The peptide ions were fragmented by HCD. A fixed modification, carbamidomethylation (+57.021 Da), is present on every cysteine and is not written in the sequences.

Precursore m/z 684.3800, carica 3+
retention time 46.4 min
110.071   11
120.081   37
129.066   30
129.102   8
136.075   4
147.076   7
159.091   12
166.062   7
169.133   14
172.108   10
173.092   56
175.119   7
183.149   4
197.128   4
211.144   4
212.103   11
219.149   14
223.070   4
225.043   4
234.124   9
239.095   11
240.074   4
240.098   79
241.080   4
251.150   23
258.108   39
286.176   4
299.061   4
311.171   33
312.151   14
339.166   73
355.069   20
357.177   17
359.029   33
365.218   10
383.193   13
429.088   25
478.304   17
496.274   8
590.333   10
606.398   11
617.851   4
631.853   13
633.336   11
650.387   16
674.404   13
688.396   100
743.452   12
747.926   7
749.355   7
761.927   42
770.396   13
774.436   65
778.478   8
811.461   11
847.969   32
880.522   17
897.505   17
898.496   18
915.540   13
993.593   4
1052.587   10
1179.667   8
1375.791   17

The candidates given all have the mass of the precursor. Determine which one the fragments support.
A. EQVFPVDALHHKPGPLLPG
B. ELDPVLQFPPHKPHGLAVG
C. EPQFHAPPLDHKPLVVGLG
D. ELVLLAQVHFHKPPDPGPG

It's A: EQVFPVDALHHKPGPLLPG. Matched fragment ions of the b and y series: 10 for A, 0 for B, 0 for C and 1 for D.

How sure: fairly confident, 90%
Fragment matches: 173.092 is y2; 286.176 is y3; 650.387 is y7; 778.478 is y8; 915.540 is y9; 774.436 is y15^2; 847.969 is y16^2; 897.505 is y17^2; 258.108 is b2; 357.177 is b3; 240.098 is b2-H2O; 241.080 is b2-NH3; 339.166 is b3-H2O; 169.133 is internal PV-CO; 183.149 is internal PL-CO; 197.128 is internal PV; 211.144 is internal PL; 251.150 is internal LH; 365.218 is internal PGPL; 383.193 is internal PVDA; 478.304 is internal PGPLL; 496.274 is internal PVDAL; 633.336 is internal PVDALH; 110.071 is immonium H; 120.081 is immonium F